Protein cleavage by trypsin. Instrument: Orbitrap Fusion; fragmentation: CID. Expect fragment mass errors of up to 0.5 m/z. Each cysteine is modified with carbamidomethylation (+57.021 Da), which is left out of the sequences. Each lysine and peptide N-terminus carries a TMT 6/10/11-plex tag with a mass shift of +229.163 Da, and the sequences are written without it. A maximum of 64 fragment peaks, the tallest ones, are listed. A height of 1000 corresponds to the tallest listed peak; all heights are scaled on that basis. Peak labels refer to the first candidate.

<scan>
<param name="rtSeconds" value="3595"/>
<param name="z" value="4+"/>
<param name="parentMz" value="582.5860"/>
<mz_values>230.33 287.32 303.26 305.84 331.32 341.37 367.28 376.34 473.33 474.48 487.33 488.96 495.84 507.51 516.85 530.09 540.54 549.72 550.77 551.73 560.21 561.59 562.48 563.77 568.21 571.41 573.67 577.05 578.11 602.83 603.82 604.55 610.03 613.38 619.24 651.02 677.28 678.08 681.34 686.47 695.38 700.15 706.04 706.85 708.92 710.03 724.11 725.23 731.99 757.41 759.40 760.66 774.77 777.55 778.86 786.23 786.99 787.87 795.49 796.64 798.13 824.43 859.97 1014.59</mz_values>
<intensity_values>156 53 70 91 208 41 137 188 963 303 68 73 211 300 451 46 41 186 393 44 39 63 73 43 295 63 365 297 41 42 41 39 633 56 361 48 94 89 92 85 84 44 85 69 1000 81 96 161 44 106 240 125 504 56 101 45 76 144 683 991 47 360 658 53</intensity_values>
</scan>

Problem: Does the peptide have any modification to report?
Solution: No reportable modification.

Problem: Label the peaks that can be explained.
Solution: 376.34 = y1; 473.33 = y2; 305.84 = y3²⁺; 681.34 = y4; 341.37 = y4²⁺; 602.83 = y9²⁺; 488.96 = b4²⁺; 562.48 = b5²⁺; 677.28 = b7²⁺; 706.04 = b8²⁺; 774.77 = b9²⁺; 516.85 = b9³⁺; 824.43 = b10²⁺; 549.72 = b10³⁺; 859.97 = b11²⁺; 573.67 = b11³⁺; 619.24 = b12³⁺; 474.48 = y2 isotope

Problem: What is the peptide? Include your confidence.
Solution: {"FKNQFTEGHVAHPK": "99%"}